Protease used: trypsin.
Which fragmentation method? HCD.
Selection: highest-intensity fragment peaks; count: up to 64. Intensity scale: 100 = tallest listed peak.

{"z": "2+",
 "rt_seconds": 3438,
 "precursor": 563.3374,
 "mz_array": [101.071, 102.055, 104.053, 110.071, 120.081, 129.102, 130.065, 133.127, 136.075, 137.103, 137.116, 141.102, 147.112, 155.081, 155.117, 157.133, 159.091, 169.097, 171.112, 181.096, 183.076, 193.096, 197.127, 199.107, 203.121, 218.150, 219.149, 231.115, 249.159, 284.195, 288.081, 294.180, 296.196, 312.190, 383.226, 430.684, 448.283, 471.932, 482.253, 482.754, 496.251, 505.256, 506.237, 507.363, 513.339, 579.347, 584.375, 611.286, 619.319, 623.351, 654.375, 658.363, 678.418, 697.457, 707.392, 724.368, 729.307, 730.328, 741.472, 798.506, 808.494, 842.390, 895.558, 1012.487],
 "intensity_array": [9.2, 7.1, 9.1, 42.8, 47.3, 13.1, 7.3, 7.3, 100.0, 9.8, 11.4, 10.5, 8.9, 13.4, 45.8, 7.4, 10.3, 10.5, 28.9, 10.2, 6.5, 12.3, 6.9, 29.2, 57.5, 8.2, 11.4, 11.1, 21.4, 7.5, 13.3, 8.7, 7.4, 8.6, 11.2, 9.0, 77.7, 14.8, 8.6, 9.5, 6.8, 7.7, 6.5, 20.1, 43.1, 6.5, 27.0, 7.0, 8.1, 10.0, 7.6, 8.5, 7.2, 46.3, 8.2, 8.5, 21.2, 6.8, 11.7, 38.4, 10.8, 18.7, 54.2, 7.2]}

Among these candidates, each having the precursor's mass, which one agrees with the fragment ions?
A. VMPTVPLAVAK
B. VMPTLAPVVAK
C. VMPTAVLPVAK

Candidate B, VMPTLAPVVAK. How many b and y ions match? 7 for A, 9 for B and 7 for C.

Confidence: almost certain
Assigned peaks: 104.05 -> immonium M | 129.10 -> y1-H2O | 147.11 -> y1 | 203.12 -> a2 | 218.15 -> y2 | 231.12 -> b2 | 294.18 -> internal PTL-H2O | 296.20 -> internal PVV | 312.19 -> internal PTL | 383.23 -> internal PTLA | 448.28 -> y9^2+ | 513.34 -> y5 | 579.35 -> internal PTLAPV | 584.38 -> y6 | 697.46 -> y7 | 798.51 -> y8 | 895.56 -> y9